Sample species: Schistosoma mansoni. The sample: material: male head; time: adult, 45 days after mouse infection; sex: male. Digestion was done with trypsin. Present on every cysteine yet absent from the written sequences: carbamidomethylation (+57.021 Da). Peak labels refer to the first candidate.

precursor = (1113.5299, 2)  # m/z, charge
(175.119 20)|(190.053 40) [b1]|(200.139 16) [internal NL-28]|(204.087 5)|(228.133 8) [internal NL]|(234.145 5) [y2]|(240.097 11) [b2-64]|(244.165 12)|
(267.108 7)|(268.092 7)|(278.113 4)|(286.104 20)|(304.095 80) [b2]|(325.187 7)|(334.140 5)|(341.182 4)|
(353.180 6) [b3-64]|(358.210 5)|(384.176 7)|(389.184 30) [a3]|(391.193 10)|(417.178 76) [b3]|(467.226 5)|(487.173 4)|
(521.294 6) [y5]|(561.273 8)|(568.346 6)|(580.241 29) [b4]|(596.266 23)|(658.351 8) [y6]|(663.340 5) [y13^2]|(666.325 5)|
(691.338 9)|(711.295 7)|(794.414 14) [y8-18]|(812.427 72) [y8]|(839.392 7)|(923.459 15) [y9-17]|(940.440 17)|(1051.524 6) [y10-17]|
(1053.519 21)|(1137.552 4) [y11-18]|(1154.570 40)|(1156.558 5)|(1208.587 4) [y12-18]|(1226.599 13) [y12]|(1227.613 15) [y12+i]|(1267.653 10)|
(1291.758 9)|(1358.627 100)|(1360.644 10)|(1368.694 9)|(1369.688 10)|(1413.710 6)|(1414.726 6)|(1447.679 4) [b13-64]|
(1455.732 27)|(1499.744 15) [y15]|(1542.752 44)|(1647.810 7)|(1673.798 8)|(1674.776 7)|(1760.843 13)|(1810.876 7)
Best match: [Acetyl]-M[Oxidation]NLYFSSVASQQPGHSSLSK - near certain, 99%
Monoisotopic mass: 2225.0423 Da | Precursor error: +1.3 ppm | Matched intensity: 47% | Bonds covered: 11 of 19 | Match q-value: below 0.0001 | Source protein: PDZ domain-containing protein (A0A3Q0KF90) | Taxon: Schistosoma mansoni | Order not fixed by the main ion series: A9-Q12, P13-G14, S16-L18, S19-K20